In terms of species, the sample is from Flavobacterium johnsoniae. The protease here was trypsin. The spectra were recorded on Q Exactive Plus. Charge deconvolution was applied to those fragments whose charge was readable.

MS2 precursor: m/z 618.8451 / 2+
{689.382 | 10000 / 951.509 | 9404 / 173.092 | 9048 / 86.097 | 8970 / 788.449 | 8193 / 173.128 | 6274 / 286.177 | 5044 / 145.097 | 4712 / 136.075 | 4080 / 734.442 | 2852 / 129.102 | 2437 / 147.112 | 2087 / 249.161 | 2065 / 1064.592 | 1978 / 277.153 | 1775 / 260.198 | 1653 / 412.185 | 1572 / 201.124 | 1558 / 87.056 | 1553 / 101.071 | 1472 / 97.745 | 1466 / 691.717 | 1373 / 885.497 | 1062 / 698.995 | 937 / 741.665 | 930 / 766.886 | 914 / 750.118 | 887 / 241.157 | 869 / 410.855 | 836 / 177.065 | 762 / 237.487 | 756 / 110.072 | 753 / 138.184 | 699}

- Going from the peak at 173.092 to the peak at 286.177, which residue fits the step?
  That is a gap of 113.085, so it matches leucine or isoleucine (L/I) (residue mass 113.084).

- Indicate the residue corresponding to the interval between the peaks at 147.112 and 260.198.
  The spacing of 113.086 matches leucine or isoleucine (L/I), whose residue mass is 113.084.

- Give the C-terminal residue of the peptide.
  Lysine, K.

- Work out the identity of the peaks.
  - 147.11: y(1) +K
- 260.20: y(2) +L
- 689.38: y(7)
- 788.45: y(8) +V
- 951.51: y(9) +Y
- 1064.59: y(10) +L
- 173.09: b(2) +TA
- 286.18: b(3) +L
- 129.10: y(1)-H2O
- 145.10: a(2)
- 249.16: int(LY-CO)
- 277.15: int(LY)
- 86.10: imm(L/I)
- 136.08: imm(Y)

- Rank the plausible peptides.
  TALYVSEGGVLK
Probability: 99%

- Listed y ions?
  y1, y2, y7, y8, y9 and y10.

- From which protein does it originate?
  Glycosyl hydrolases family 28 (SAMN05444388_11298, A0A1M5TZ81), residues 105 to 116; number of other genes with the same peptide: 1.

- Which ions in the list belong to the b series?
  b2 and b3.

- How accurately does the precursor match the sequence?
  The expected m/z is 618.8454, making the error -0.4 ppm.